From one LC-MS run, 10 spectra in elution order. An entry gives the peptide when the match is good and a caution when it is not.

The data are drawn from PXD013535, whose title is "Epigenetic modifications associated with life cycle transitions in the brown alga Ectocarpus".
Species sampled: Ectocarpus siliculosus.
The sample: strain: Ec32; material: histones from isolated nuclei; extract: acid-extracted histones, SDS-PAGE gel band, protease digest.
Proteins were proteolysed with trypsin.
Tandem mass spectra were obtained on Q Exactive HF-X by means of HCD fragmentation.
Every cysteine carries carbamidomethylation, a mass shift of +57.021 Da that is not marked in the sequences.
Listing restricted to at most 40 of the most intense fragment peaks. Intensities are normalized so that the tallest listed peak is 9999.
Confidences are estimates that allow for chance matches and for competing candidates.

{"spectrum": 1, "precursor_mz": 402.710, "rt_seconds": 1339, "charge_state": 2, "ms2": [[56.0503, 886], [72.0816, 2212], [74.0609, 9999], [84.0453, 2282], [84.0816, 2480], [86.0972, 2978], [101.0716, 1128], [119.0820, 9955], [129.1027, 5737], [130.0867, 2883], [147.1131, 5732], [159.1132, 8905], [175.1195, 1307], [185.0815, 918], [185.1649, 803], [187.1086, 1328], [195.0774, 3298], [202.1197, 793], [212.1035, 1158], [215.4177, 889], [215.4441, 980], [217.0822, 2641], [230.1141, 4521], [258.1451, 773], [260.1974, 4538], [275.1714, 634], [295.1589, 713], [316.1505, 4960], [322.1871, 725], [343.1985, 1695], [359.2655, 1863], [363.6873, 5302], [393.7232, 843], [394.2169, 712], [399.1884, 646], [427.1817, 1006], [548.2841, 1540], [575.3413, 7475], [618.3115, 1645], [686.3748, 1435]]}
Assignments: 159.1132: a2, 129.1027: y1-H2O, 147.1131: y1, 86.0972: immonium L/I, 130.0867: y1-NH3, 84.0816: immonium K-NH3, 84.0453: immonium Q-NH3, 72.0816: immonium V, 618.3115: y5, 187.1086: b2, 101.0716: immonium Q, 258.1451: y2-NH3, 275.1714: y2
Sequences that fit:
* SVDDIQK: low

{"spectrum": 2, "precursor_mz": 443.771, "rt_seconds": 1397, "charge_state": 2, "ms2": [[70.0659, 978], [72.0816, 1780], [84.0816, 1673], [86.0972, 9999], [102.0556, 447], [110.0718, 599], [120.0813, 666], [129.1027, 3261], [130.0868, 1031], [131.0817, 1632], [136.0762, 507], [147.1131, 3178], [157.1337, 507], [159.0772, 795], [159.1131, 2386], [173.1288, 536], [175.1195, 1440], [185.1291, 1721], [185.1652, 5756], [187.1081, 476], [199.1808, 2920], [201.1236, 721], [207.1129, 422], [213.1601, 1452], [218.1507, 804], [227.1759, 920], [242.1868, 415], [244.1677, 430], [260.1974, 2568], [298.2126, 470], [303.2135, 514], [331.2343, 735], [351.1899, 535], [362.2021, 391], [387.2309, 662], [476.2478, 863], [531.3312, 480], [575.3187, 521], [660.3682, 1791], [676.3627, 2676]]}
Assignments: 86.0972: immonium L/I, 129.1027: y1-H2O, 147.1131: y1, 199.1808: a2, 260.1974: y2, 660.3682: y5, 84.0816: immonium K-NH3, 130.0868: y1-NH3, 227.1759: b2, 387.2309: y6 2+, 531.3312: y4, 102.0556: immonium E, 242.1868: y2-H2O, 362.2021: b6-NH3 2+
Sequences that fit:
* LLERDIK: low
* IIEVEKR: very low

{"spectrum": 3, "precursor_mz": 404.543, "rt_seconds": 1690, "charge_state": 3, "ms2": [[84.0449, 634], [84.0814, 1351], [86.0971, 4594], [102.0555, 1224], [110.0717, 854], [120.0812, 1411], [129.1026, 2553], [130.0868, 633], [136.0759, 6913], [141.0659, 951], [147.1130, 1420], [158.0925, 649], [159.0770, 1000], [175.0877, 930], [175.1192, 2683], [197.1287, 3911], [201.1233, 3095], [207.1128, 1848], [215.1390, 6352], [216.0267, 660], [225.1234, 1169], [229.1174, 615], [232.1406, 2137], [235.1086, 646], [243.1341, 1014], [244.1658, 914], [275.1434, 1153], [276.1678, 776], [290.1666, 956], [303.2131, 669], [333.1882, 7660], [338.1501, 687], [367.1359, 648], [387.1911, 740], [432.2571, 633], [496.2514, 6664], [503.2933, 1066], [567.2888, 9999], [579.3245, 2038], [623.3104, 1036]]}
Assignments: 86.0971: immonium L/I, 175.1192: y1, 503.2933: y5, 110.0717: immonium H, 276.1678: y2, 158.0925: y1-NH3, 367.1359: b3
Sequences that fit:
* DNHIASAGGITR: low

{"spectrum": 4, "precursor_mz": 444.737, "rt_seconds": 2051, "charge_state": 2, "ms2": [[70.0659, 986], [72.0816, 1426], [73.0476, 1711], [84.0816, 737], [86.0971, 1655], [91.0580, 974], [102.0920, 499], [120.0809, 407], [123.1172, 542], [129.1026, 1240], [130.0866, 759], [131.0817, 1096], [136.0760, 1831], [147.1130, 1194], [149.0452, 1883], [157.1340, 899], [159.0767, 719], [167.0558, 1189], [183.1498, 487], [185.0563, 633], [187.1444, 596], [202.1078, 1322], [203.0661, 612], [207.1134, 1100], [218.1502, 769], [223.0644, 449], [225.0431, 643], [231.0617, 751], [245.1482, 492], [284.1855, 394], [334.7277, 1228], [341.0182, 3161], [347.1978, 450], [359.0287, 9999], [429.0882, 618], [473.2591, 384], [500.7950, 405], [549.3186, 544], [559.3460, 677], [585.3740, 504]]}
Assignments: 86.0971: immonium L/I, 72.0816: immonium V, 129.1026: y1-H2O, 147.1130: y1, 130.0866: y1-NH3, 231.0617: b2, 84.0816: immonium K-NH3, 559.3460: y5, 203.0661: a2, 347.1978: y3
Sequences that fit:
* DDVIVAEK: low

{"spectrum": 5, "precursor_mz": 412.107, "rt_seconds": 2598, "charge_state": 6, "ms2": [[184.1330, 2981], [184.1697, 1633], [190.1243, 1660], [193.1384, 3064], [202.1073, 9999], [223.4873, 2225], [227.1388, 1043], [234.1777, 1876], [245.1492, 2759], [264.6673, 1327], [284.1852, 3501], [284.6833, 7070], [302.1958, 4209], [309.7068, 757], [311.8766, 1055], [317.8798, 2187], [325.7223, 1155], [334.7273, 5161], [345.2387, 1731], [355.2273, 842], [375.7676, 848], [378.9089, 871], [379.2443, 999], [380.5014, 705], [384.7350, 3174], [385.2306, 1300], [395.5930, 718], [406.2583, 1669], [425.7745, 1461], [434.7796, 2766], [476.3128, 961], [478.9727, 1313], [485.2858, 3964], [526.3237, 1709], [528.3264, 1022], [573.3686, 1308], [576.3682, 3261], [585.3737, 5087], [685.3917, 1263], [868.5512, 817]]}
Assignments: none
Sequences that fit: no confident match

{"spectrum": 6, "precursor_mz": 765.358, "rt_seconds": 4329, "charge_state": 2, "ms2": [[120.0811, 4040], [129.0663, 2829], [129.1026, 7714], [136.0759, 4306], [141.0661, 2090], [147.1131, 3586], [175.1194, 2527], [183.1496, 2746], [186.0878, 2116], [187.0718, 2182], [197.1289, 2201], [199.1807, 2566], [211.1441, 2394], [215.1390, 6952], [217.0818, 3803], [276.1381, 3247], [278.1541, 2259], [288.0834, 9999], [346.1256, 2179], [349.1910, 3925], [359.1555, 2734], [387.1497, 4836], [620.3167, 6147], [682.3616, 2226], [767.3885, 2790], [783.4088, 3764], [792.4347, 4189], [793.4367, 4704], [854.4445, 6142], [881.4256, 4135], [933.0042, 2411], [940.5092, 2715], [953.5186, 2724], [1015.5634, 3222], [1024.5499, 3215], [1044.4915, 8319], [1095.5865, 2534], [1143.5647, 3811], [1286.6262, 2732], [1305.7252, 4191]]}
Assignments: 288.0834: b3, 1044.4915: y8, 620.3167: y5, 387.1497: b4, 136.0759: immonium Y, 881.4256: y7, 120.0811: immonium F, 1143.5647: y9, 767.3885: y6, 359.1555: a4, 175.1194: y1
Sequences that fit:
* DGDVVYNFPSNFR: very high
Further peaks fit a co-eluting peptide: AGGGGEGGGLM(ox)KPLAAVATSFVAMK/3 at m/z 765.06, with 129.0663: b2, 147.1131: y1, 186.0878: b3, 278.1541: y2, 349.1910: y3, 682.3616: y6, 783.4088: y7, 854.4445: y8, 953.5186: y9, 1024.5499: y10, 1095.5865: y11, 1305.7252: y13

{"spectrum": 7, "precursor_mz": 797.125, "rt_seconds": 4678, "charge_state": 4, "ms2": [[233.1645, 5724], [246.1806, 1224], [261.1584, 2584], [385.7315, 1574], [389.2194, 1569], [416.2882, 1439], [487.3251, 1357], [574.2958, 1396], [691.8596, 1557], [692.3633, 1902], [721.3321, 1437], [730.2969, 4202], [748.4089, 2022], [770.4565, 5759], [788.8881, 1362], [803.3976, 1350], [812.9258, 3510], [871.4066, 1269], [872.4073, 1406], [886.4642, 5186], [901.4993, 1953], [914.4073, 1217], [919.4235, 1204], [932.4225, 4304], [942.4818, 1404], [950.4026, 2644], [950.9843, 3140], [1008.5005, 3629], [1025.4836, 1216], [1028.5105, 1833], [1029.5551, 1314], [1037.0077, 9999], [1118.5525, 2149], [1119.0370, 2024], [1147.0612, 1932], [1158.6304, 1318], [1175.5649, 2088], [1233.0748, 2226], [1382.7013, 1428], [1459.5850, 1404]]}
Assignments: none
Sequences that fit: unidentified

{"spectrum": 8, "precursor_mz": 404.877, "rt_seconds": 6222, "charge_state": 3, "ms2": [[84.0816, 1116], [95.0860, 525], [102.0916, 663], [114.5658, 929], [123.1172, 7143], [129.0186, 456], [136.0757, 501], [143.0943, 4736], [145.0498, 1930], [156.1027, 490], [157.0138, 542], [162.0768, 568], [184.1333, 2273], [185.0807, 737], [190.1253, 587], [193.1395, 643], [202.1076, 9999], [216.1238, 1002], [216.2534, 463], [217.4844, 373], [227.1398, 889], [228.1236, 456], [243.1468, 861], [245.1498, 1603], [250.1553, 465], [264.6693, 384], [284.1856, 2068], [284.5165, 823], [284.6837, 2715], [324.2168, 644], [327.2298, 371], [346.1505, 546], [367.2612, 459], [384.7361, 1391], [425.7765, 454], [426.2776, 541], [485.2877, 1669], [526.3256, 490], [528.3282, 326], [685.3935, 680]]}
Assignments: none
Sequences that fit: none found

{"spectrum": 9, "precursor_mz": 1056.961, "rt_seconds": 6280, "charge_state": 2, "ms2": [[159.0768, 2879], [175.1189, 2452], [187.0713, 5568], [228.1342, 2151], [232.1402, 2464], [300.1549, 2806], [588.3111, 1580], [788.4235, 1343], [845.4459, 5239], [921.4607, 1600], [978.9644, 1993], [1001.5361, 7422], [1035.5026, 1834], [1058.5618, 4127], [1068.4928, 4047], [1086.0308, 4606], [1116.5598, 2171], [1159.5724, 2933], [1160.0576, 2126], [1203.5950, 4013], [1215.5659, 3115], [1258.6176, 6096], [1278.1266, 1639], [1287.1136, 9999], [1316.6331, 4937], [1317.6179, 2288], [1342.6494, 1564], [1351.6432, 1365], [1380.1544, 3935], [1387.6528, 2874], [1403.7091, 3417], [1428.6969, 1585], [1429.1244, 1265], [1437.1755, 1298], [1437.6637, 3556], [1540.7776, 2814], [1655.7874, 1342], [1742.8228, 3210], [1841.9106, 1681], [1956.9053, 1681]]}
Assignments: none
Sequences that fit: no confident match

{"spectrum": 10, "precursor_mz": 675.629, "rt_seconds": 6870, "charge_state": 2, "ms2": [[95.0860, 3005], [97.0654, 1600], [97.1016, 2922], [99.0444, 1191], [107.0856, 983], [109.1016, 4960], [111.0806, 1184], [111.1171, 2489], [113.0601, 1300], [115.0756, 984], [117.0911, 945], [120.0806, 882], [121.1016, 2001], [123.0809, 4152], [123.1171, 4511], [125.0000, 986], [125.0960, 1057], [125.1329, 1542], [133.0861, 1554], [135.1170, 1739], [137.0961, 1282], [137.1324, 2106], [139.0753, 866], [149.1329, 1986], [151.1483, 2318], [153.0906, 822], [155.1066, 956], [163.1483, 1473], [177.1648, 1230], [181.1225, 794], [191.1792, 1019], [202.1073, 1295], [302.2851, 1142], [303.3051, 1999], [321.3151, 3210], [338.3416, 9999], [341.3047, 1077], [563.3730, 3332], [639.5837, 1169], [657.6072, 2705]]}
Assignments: none
Sequences that fit: no confident match